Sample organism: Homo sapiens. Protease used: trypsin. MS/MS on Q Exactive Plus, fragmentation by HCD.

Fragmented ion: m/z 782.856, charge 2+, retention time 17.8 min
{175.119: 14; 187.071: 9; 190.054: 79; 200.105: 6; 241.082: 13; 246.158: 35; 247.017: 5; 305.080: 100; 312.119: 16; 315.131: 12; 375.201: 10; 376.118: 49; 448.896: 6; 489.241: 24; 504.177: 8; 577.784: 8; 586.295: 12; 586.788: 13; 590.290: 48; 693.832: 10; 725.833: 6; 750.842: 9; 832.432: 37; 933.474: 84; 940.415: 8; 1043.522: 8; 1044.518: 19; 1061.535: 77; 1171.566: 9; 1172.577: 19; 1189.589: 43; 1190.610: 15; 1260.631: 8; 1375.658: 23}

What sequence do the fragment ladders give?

A precursor at m/z 782.856 with charge 2+ means a neutral mass of 1563.697 Da.

y series, read from the C-terminus, starting from water plus a proton (19.018):
y1 175.119: +156.101 = R
y2 246.158: +71.039 = A
y3 375.201: +129.043 = E
y4 489.241: +114.040 = N
y5 590.290: +101.049 = T
y 832.432: +242.142 = a gap consistent with E + L/I, or K + N
y 933.474: +101.042 = T
y 1061.535: +128.061 = Q
y 1189.589: +128.054 = Q
y 1260.631: +71.042 = A
y 1375.658: +115.027 = D
Final y -> MH+: 189.05 = M(+15.99) with the terminal +42.01

Series: b; read from: N-terminus; start: a proton (1.007):
b1 190.054: +189.047 = M(+15.99) with the terminal +42.01
b2 305.080: +115.026 = D
b3 376.118: +71.038 = A
b4 504.177: +128.059 = Q

From these steps alone: (ac)-M(ox)DAQQT<242.142>TNEAR.

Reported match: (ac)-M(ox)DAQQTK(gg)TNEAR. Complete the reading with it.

242.142 Da is K(gg), whose residues add up to 242.138.
Calculated mass 1563.695 Da; observed 1563.697 Da.

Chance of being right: 0.99
Fragment annotation: 175.119 is y(1), 187.071 is int(DA), 190.054 is b(1), 200.105 is int(AQ), 241.082 is b(2)-CH4SO, 246.158 is y(2), 305.080 is b(2), 312.119 is b(3)-CH4SO, 315.131 is int(DAQ), 375.201 is y(3), 376.118 is b(3), 489.241 is y(4), 504.177 is b(4), 586.295 is y(9)-H2O^2, 586.788 is y(9)-NH3^2, 590.290 is y(5), 832.432 is y(6), 933.474 is y(7), 1043.522 is y(8)-H2O, 1044.518 is y(8)-NH3, 1061.535 is y(8), 1172.577 is y(9)-NH3, 1189.589 is y(9), 1260.631 is y(10), 1375.658 is y(11)